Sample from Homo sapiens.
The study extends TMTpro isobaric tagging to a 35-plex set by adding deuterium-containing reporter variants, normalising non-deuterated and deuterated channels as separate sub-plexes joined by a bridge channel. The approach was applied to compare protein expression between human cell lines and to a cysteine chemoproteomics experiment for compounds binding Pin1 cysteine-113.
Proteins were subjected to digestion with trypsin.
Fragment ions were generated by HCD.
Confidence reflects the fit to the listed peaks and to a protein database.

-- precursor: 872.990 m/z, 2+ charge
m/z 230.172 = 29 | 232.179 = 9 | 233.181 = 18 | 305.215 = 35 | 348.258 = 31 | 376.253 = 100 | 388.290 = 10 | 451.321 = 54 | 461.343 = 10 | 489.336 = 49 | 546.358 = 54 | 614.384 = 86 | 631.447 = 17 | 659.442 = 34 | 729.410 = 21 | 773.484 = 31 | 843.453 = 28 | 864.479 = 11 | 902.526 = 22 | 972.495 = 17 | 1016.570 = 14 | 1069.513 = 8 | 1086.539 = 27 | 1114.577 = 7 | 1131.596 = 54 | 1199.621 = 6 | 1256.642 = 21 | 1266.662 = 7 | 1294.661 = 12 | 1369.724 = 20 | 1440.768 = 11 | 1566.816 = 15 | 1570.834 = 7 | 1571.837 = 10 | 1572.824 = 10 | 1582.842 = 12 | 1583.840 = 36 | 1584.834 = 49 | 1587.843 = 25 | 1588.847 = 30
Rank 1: [TMTpro]-ALGLNENDYK[TMTpro]
Confidence: confident, 99%
Modified residues: a TMTpro tag on the N-terminus and a TMTpro tag on K10
Formula: C65[13C]14H127N15[15N]4O24
Theoretical neutral mass: 1743.9652 Da
Share of listed intensity explained: 74%
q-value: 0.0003
Protein's organism: Homo sapiens
Measured neutral mass: 1743.965 Da
Marked peaks: tag ion at 305.22; a1 at 348.26; b1 at 376.25; y1 at 451.32; a2 at 461.34; b2 at 489.34; b3 at 546.36; y2 at 614.38; a4 at 631.45; b4 at 659.44; y3 at 729.41; b5 at 773.48; y4 at 843.45; precursor-17^2 at 864.48; b6 at 902.53; y5 at 972.50; b7 at 1016.57; y6-17 at 1069.51; y6 at 1086.54; b8-17 at 1114.58; b8 at 1131.60; y7 at 1199.62; y8 at 1256.64; a9 at 1266.66; b9 at 1294.66; y9 at 1369.72